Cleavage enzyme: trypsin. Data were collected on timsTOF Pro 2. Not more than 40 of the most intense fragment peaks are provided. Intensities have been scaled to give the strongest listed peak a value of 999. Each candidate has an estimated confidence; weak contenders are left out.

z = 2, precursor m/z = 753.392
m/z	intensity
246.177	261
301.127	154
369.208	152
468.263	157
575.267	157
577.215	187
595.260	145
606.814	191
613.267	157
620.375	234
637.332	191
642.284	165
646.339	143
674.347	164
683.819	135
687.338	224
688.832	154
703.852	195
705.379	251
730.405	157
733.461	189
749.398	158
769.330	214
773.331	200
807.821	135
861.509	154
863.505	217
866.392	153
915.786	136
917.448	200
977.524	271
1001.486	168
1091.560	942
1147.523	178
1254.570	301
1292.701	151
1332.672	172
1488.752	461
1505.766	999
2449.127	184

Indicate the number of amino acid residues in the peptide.
Residues: 13.

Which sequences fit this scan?
VDSLNDEINFLKV
Assignment confidence: firm, 99%

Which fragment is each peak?
246.177 y2, 620.375 y5, 637.332 y11-H2O^2, 646.339 y11^2, 703.852 y12^2, 733.461 y6, 773.331 b7, 977.524 y8, 1091.560 y9, 1147.523 b10, 1505.766 precursor

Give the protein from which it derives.
Keratin, type II cytoskeletal 4 (KRT4, P19013), residues 262 to 274.